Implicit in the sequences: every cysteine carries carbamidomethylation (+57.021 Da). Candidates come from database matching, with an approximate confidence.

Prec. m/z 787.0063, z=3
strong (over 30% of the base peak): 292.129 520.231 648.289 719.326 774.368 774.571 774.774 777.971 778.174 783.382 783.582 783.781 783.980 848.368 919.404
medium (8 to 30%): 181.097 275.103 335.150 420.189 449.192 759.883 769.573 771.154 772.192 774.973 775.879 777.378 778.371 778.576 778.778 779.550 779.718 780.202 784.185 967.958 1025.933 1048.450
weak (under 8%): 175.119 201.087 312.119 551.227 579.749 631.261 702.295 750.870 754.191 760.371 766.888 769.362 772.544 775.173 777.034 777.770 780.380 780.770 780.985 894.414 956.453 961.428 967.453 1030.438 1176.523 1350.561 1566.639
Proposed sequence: YQQMK(+114.04)TDSSQEAEAQANCR
P(correct): 0.99
Next best: none found
PTMs: a diglycine remnant of ubiquitin on K5
Calculated mass: 2357.9965 Da
Mass error: +0.3 ppm
Share of listed intensity explained: 35%
Bond coverage: 15 of 18
Source protein: Exportin-5 (Xpo5, Q924C1)
Residues: 204-222
Organism: Mus musculus
Measured neutral mass: 2357.997 Da
Stretches of unproven order: Y1-Q2, S8-Q10
Peak identities:
| m/z | ion |
|---|---|
| 175.119 | y_1 |
| 275.103 | b_2-NH3 |
| 292.129 | b_2 |
| 335.150 | y_2 |
| 420.189 | b_3 |
| 449.192 | y_3 |
| 520.231 | y_4 |
| 551.227 | b_4 |
| 579.749 | y_10-H2O 2+ |
| 631.261 | y_5-NH3 |
| 648.289 | y_5 |
| 702.295 | y_6-NH3 |
| 719.326 | y_6 |
| 848.368 | y_7 |
| 894.414 | b_6 |
| 919.404 | y_8 |
| 1025.933 | y_17-NH3 2+ |
| 1030.438 | y_9-H2O |
| 1048.450 | y_9 |
| 1350.561 | y_12 |
| 1566.639 | y_14 |

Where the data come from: The sample comes from Mus musculus. Recorded for this sample: material: macrophages; treatment: interleukin-4; extract: K-ε-GG ubiquitin remnant peptide enrichment. Proteolytic enzyme: trypsin. The peptide ions were fragmented by HCD; the mass spectrometer was Q Exactive.